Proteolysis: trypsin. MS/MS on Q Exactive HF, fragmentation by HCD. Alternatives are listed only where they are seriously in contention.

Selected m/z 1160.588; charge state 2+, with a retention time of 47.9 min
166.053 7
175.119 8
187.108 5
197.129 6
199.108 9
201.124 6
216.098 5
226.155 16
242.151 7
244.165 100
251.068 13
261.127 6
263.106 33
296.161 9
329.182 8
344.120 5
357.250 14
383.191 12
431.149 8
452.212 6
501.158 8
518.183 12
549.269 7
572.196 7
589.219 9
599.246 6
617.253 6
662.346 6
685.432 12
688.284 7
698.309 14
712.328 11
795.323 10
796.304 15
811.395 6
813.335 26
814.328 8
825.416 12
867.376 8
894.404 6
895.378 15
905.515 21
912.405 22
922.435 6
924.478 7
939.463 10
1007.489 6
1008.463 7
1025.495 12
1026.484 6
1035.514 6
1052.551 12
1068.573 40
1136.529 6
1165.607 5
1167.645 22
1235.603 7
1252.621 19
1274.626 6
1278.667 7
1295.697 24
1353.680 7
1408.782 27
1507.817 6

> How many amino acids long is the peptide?
A total of 21 residues.

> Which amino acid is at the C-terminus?
Lysine, symbol K.

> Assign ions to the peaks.
m/z 244.165: y2
m/z 1068.573: y9
m/z 1408.782: y12
m/z 813.335: b8
m/z 1295.697: y11
m/z 912.405: b9
m/z 1167.645: y10
m/z 905.515: y8
m/z 1252.621: b12
m/z 226.155: y2-H2O
m/z 796.304: b8-NH3
m/z 895.378: b9-NH3
m/z 698.309: b7
m/z 357.250: y3
m/z 685.432: y6
m/z 383.191: b4
m/z 1025.495: b10
m/z 795.323: b8-H2O
m/z 296.161: b3
m/z 431.149: internal SNND
m/z 329.182: internal SQL
m/z 1235.603: b12-NH3
m/z 242.151: internal LQ
m/z 1008.463: b10-NH3
m/z 1278.667: y11-NH3
m/z 452.212: b5-H2O
m/z 1007.489: b10-H2O
m/z 197.129: a2
m/z 894.404: b9-H2O
m/z 1136.529: b11-NH3
m/z 344.120: internal NND
m/z 216.098: internal SQ

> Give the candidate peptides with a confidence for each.
[-17.0265]-QIASSNNDVLQVYGYSQLIPK, 90%

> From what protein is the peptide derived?
VWFA domain-containing protein (PMEA_00009234, A0AAU9WQ06, Pocillopora meandrina), residues 779 to 799.